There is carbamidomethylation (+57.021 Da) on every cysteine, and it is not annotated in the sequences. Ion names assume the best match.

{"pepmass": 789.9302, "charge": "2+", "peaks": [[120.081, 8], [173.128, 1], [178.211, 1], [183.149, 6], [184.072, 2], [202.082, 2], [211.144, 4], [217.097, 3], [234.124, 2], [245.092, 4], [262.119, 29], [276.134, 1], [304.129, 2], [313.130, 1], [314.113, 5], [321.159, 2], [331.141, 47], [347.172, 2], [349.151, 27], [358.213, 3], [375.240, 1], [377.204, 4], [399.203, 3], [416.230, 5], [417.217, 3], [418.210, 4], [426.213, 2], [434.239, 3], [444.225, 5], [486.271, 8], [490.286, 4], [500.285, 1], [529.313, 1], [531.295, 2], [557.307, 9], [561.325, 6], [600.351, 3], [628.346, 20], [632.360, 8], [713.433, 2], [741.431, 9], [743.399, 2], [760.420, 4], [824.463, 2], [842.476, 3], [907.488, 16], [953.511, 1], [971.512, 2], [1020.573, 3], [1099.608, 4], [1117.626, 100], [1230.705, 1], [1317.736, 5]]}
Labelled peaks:
y3: 377.204
y4: 490.286
y5: 561.325
y6: 632.360
y7: 760.420
y8: 907.488
y9: 1020.573
y10: 1117.626
y11: 1230.705
y12: 1317.736
b2: 262.119
b3: 349.151
y7-NH3: 743.399
y10-H2O: 1099.608
b2-NH3: 245.092
b3-H2O: 331.141
b4-H2O: 444.225
a2: 234.124
a3: 321.159
internal IP-CO: 183.149
internal NS-H2O: 184.072
internal NS: 202.082
internal IP: 211.144
internal FQ: 276.134
internal FQA: 347.172
internal PIF: 358.213
internal FQAA: 418.210
internal PIFQ: 486.271
internal PIFQA: 557.307
internal PIFQAA: 628.346
Imm-F: 120.081
Candidate peptides:
- FNSIPIFQAAITEK | very strong
Mods: none
Theoretical neutral mass: 1577.8453 Da
Precursor mass error: +0.3 ppm
Share of listed intensity explained: 86%
From protein: oligopeptidase A (LOC113498031, A0A7E5VZF6)
Protein positions: 141-154
Protein's organism: Trichoplusia ni
Measured neutral mass: 1577.846 Da
Order not fixed by the main ion series: F1-N2, T12-K14

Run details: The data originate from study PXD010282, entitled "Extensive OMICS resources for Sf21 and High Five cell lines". Organisms in this study: Spodoptera frugiperda and Trichoplusia ni. Conditions of this sample: strain: High Five; material: cells; extract: tryptic peptides, high pH reversed-phase prefractionated; method: MaxQuant Andromeda peak list, HCD FTMS. The peptides come from proteins digested with trypsin. Processing: isotope clusters collapsed and converted to charge 1; other peaks left as measured.